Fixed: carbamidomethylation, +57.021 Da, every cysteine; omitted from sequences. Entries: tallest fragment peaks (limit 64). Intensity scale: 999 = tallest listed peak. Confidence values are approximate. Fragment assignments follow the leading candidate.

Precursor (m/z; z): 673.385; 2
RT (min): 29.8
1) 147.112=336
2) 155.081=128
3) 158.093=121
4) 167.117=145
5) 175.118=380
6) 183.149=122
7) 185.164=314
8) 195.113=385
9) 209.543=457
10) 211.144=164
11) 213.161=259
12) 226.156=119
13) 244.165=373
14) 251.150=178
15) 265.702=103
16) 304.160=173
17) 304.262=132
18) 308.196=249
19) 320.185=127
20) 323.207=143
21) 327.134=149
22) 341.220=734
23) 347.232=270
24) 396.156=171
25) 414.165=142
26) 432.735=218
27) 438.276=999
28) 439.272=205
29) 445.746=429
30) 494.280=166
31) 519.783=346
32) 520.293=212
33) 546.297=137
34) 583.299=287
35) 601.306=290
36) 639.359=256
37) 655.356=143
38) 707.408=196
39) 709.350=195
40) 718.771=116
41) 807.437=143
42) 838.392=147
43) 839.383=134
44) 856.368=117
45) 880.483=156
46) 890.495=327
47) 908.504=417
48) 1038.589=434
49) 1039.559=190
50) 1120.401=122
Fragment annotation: 147.11 = y1, 244.17 = y2, 341.22 = y3, 438.28 = y4, 707.41 = y7, 1038.59 = y10, 519.78 = y10^2, 195.11 = b2, 308.20 = b3, 639.36 = b6, 320.19 = b6^2, 807.44 = b8, 908.50 = b9, 226.16 = y2-H2O, 323.21 = y3-H2O, 890.50 = b9-H2O, 445.75 = b9-H2O^2, 494.28 = b10-H2O^2, 167.12 = a2, 183.15 = int PL-CO, 211.14 = int PL, 601.31 = int PPHPAT
Ranked matches:
1. PPLPPHPATPPPK: almost certain, 99%
Mods: none
Formula: C65H100N16O15
Calculated monoisotopic mass: 1344.7554 Da
Bond coverage: 8 of 12
Specificity: one end was not made by the enzyme

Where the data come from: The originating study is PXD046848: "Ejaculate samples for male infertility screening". organism=Homo sapiens. Sample conditions: material: spermatozoa; clinical group: healthy normozoospermic fertile. Digest: trypsin. Note that the instrument was Q Exactive HF.